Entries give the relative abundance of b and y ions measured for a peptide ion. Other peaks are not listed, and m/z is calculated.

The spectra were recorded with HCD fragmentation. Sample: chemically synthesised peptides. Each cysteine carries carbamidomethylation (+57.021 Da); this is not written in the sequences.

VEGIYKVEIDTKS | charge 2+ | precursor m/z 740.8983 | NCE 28
229.118 (66) <b2>, 234.145 (50) <y2>, 286.140 (78) <b3>, 335.193 (100) <y3>,
399.224 (33) <b4>, 450.219 (24) <y4>, 541.790 (7) <y9^2>, 562.287 (15) <b5>,
563.304 (18) <y5>, 573.806 (4) <b10^2>, 598.332 (5) <y10^2>, 624.330 (5) <b11^2>,
626.843 (69) <y11^2>, 688.377 (13) <b12^2>, 690.382 (20) <b6>, 691.364 (42) <y12^2>,
692.346 (18) <y6>, 789.451 (30) <b7>, 791.415 (28) <y7>, 918.493 (40) <b8>,
919.509 (38) <y8>, 1031.577 (23) <b9>, 1082.573 (62) <y9>, 1146.604 (77) <b10>,
1195.657 (4) <y10>, 1247.652 (34) <b11>, 1252.678 (28) <y11>, 1381.721 (3) <y12>

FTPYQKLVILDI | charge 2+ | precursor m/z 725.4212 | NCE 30
132.102 (32) <y1>, 247.129 (100) <y2>, 249.123 (62) <b2>, 360.213 (31) <y3>,
473.297 (10) <y4>, 489.276 (5) <b8^2>, 601.363 (70) <y10^2>, 602.360 (19) <b10^2>,
637.298 (5) <b5>, 813.544 (14) <y7>, 878.477 (14) <b7>, 941.603 (17) <y8>,
977.545 (27) <b8>, 1090.630 (29) <b9>, 1104.666 (13) <y9>, 1201.719 (31) <y10>,
1203.714 (10) <b10>

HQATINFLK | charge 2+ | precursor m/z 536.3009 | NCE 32
147.113 (76) <y1>, 260.197 (29) <y2>, 266.125 (62) <b2>, 333.172 (8) <b6^2>,
337.162 (12) <b3>, 406.706 (5) <b7^2>, 407.265 (16) <y3>, 438.210 (20) <b4>,
521.308 (24) <y4>, 551.294 (17) <b5>, 634.392 (8) <y5>, 665.337 (73) <b6>,
735.440 (18) <y6>, 806.477 (100) <y7>, 812.405 (57) <b7>, 925.489 (18) <b8>,
934.536 (60) <y8>

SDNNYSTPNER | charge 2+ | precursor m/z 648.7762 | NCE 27
175.119 (4) <y1>, 203.066 (6) <b2>, 304.162 (3) <y2>, 317.109 (5) <b3>,
418.204 (2) <y3>, 431.152 (15) <b4>, 515.257 (64) <y4>, 547.747 (2) <y9^2>,
594.215 (20) <b5>, 616.305 (33) <y5>, 703.337 (100) <y6>, 782.295 (1) <b7>,
866.400 (32) <y7>, 980.443 (11) <y8>, 1094.486 (2) <y9>

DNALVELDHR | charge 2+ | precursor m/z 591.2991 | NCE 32
175.119 (12) <y1>, 230.077 (79) <b2>, 301.114 (90) <b3>, 312.178 (84) <y2>,
335.169 (1) <y5^2>, 384.704 (6) <y6^2>, 414.198 (22) <b4>, 427.205 (9) <y3>,
441.246 (7) <y7^2>, 476.764 (11) <y8^2>, 513.267 (5) <b5>, 533.786 (4) <y9^2>,
540.289 (21) <y4>, 642.309 (2) <b6>, 669.331 (70) <y5>, 768.400 (100) <y6>,
881.484 (40) <y7>, 952.521 (19) <y8>

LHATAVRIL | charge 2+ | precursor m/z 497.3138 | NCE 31
132.102 (5) <y1>, 251.150 (72) <b2>, 322.187 (19) <b3>, 375.224 (4) <b7^2>,
401.287 (2) <y3>, 423.235 (2) <b4>, 431.767 (16) <b8^2>, 440.772 (64) <y8^2>,
494.272 (1) <b5>, 500.355 (3) <y4>, 571.393 (7) <y5>, 672.440 (33) <y6>,
743.477 (100) <y7>, 880.536 (2) <y8>

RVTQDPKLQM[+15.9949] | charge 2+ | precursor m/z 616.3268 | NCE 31
166.053 (5) <y1>, 294.112 (14) <y2>, 407.196 (8) <y3>, 469.775 (11) <b8^2>,
485.283 (2) <b4>, 533.804 (18) <b9^2>, 600.310 (100) <b5>, 632.344 (47) <y5>,
697.363 (4) <b6>, 825.458 (13) <b7>, 938.542 (15) <b8>

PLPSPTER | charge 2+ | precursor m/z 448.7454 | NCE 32
175.119 (6) <y1>, 211.144 (15) <b2>, 251.635 (6) <y4^2>, 343.677 (17) <y6^2>,
400.219 (1) <y7^2>, 502.262 (24) <y4>, 589.294 (13) <y5>, 686.347 (100) <y6>,
799.431 (3) <y7>

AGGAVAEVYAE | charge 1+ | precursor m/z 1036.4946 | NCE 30
148.060 (5) <y1>, 186.087 (8) <b3>, 219.098 (8) <y2>, 257.124 (57) <b4>,
356.193 (65) <b5>, 382.161 (9) <y3>, 427.230 (42) <b6>, 556.273 (100) <b7>,
655.341 (37) <b8>, 818.404 (9) <b9>, 889.441 (6) <b10>

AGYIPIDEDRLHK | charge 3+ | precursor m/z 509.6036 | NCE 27
129.066 (3) <b2>, 147.113 (2) <y1>, 292.129 (21) <b3>, 405.213 (2) <b4>,
513.272 (2) <y8^2>, 561.799 (100) <y9^2>, 618.341 (15) <y10^2>, 699.872 (5) <y11^2>,
728.383 (8) <y12^2>, 912.453 (2) <y7>, 1122.590 (2) <y9>

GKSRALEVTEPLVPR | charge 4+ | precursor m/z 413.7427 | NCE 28
136.589 (3) <y2^2>, 175.119 (24) <y1>, 186.124 (5) <b2>, 272.172 (100) <y2>,
291.192 (80) <y5^2>, 307.193 (2) <b6^2>, 314.850 (2) <b9^3>, 371.240 (87) <y3>,
371.714 (19) <b7^2>, 421.248 (23) <b8^2>, 429.257 (1) <b4>, 471.772 (30) <b9^2>,
484.324 (41) <y4>, 500.294 (1) <b5>, 536.293 (58) <b10^2>, 576.835 (1) <y10^2>,
581.377 (46) <y5>, 584.820 (21) <b11^2>, 613.378 (4) <b6>, 641.362 (7) <b12^2>,
739.422 (2) <b14^2>, 742.421 (9) <b7>, 841.489 (9) <b8>, 942.537 (2) <b9>,
1071.579 (4) <b10>

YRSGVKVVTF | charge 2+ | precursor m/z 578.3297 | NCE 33
166.086 (31) <y1>, 267.134 (100) <y2>, 320.172 (7) <b2>, 346.198 (11) <b6^2>,
366.202 (7) <y3>, 395.732 (90) <b7^2>, 407.204 (2) <b3>, 445.266 (57) <b8^2>,
464.225 (3) <b4>, 465.271 (1) <y4>, 495.790 (22) <b9^2>, 496.798 (2) <y9^2>,
563.294 (50) <b5>, 593.366 (2) <y5>, 691.389 (75) <b6>, 790.457 (63) <b7>,
836.488 (2) <y8>, 889.525 (54) <b8>, 990.573 (1) <b9>